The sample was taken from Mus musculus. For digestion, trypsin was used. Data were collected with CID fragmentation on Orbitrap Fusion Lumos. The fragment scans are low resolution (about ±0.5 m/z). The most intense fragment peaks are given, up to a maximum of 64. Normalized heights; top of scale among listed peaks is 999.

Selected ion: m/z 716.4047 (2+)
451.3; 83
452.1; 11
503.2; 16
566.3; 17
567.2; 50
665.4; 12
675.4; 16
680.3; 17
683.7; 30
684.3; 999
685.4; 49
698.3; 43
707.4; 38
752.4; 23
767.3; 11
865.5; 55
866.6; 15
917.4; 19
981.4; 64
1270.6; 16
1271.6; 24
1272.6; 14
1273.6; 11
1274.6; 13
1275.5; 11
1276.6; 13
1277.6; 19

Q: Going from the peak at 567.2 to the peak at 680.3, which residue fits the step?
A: Spacing 113.1 -> leucine or isoleucine (L/I), residue mass 113.1.

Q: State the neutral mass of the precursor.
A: Computed: 1430.795 Da. Method: (m/z − 1.00728) × 2.

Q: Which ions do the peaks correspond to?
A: 451.3 -> y1, 566.3 -> y2, 567.2 -> b2, 665.4 -> y3, 680.3 -> b3, 707.4 -> precursor-H2O^2+, 752.4 -> y4, 865.5 -> y5, 866.6 -> y5 M+1, 981.4 -> b6

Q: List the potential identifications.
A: [+304.2071]-M[+15.9949]DLSVDK[+304.2071] (prob. 99%)